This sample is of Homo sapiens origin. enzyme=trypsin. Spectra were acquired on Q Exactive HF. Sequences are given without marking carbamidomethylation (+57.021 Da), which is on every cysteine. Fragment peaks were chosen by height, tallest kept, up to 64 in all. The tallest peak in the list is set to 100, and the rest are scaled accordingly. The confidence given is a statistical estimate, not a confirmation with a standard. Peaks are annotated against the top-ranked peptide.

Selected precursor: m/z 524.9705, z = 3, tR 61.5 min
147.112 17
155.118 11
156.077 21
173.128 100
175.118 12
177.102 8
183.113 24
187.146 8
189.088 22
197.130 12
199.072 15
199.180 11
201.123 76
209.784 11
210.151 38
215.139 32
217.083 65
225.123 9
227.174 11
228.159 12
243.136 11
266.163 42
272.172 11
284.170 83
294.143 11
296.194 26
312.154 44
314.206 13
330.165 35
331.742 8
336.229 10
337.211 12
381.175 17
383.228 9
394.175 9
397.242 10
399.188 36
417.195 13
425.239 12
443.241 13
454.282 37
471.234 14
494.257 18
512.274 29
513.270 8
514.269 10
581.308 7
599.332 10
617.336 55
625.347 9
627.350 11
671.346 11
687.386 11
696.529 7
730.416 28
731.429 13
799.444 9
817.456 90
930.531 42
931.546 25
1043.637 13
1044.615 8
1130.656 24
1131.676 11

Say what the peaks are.
y1 147.112
y2 284.170
y4 454.282
y5 617.336
y6 730.416
y7 817.456
y8 930.531
y9 1043.637
y10 1130.656
b2 201.123
b3 330.165
b4 443.241
y2-18 266.163
y7-18 799.444
b2-18 183.113
b3-18 312.154
b4-18 425.239
b5-18 512.274
b6-18 625.347
a2 173.128
SE-28 internal 189.088
SE-18 internal 199.072
LL-28 internal 199.180
SE internal 217.083
LL internal 227.174
LSL-18 internal 296.194
LSL internal 314.206
SELS internal 417.195
YGIH internal 471.234

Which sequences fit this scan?
LSELSLLSLYGIHK, probability 0.99

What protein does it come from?
Prostatic acid phosphatase (ACP3, P15309), residues 238 to 251.

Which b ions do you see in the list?
b2, b3 and b4.